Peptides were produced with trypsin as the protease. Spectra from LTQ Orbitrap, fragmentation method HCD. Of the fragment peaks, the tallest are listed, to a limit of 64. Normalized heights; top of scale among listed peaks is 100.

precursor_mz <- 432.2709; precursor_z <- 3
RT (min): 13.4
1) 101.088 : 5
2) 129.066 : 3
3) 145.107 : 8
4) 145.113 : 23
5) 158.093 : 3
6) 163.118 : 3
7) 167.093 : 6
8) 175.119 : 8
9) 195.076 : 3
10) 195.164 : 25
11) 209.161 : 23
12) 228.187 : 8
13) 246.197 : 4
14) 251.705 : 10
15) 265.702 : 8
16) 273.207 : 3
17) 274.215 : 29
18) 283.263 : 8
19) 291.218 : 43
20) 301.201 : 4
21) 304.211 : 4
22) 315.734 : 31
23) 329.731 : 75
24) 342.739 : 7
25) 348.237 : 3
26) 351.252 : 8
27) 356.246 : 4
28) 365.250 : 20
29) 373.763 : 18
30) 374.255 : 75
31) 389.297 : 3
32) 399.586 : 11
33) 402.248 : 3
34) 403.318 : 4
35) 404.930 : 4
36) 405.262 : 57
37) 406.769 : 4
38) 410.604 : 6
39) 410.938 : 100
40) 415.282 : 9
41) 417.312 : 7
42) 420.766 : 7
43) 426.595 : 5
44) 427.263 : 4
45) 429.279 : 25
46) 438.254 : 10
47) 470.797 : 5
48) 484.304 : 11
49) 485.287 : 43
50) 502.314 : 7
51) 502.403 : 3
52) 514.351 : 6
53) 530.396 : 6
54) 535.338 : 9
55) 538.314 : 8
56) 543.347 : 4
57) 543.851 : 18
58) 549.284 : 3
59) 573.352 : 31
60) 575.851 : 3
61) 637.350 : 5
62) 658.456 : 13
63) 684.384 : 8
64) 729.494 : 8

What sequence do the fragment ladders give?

The precursor is at m/z 432.2709, its charge is 3+, and its neutral mass is 1293.791 Da.

y ladder, read from the C-terminal end, beginning with water plus a proton (19.018):
y1 291.218: +272.200 = K(+144.10)
y2 438.254: +147.036 = M(+15.99)
y4 637.350: +199.096 = a gap, perhaps A + Q
Subtract the last y ion from the whole peptide (MH+): 657.45 = an unread stretch

From a start of one proton (1.007), the b ions read from the N-terminal end:
b1 417.312: +416.305 = K(+144.10) with the terminal +144.10
b2 530.396: +113.084 = L/I
b3 658.456: +128.060 = Q
b4 729.494: +71.038 = A
From the final b ion to the whole peptide (MH+ minus water): 547.29 = an unread stretch

b 729.494 plus y 438.254 differs from the neutral mass plus two protons by 128.06 = Q

The spectrum matches (itraq4)-K(itraq4)LQAQM(ox)K(itraq4), whose calculated mass is 1293.780 Da. Telling L from I takes more than these masses.

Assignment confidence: very likely, 90%
Peak assignments:
209.161  b1++
265.702  b2++
273.207  y1-H2O
291.218  y1
329.731  b3++
356.246  b4-H2O++
365.250  b4++
374.255  y2-CH4SO
410.938  p-CH4SO+++
417.312  b1
420.766  b5-NH3++
426.595  p-NH3+++
429.279  b5++
438.254  y2
502.314  y3-CH4SO
502.403  a2
530.396  b2
549.284  y3-NH3
573.352  y4-CH4SO
637.350  y4
658.456  b3
729.494  b4